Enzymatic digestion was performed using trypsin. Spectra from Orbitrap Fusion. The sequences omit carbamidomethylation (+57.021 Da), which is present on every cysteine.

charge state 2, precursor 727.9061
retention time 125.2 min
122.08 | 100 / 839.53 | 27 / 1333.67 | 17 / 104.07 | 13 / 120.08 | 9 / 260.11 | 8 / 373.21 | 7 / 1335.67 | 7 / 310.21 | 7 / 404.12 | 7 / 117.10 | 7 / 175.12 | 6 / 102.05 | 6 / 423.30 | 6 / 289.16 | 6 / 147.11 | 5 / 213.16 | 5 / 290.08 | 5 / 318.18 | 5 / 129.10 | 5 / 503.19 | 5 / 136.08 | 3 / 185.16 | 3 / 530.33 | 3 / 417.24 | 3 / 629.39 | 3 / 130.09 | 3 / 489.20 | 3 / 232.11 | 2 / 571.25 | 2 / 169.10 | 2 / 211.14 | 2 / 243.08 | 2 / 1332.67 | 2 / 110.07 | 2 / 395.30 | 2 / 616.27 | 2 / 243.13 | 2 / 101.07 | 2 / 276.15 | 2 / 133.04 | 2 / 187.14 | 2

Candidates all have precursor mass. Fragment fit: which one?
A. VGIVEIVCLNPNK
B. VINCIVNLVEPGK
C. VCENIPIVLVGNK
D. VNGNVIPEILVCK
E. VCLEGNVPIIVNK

Select C (VCENIPIVLVGNK). Matches (b and y ions) = 1 for A, 2 for B, 9 for C, 1 for D and 2 for E.

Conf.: 0.99
Peak labels:
imm. E: 102.05
y(1)-H2O: 129.10
y(1)-NH3: 130.09
imm. C(cam): 133.04
y(1): 147.11
a(2): 232.11
b(2): 260.11
int. PIV: 310.21
y(3): 318.18
int. CEN: 404.12
y(4): 417.24
int. IPIV: 423.30
b(4): 503.19
y(5): 530.33
b(5): 616.27
y(6): 629.39
y(8): 839.53